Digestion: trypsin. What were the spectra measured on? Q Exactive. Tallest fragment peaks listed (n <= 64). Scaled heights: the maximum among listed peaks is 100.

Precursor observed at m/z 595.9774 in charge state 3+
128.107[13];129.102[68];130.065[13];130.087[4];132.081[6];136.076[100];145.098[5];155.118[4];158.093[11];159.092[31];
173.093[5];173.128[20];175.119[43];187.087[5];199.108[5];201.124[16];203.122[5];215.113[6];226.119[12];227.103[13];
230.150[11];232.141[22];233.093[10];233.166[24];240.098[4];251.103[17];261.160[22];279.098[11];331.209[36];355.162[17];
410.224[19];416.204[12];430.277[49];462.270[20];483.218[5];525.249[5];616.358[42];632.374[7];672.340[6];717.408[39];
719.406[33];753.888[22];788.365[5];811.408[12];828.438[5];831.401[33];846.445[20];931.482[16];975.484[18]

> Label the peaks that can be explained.
175.119 = y1 +R | 232.141 = y2 +G | 331.209 = y3 +V | 430.277 = y4 +V | 616.358 = y5 +W | 717.408 = y6 +T | 846.445 = y7 +E | 975.484 = y8 +E | 201.124 = b2 +VT | 158.093 = y1-NH3 | 215.113 = y2-NH3 | 828.438 = y7-H2O | 173.128 = a2 | 355.162 = internal PEQ | 483.218 = internal PEQQ | 159.092 = W immonium

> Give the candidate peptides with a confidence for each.
VTKPEQQEETWVVGR [0.99]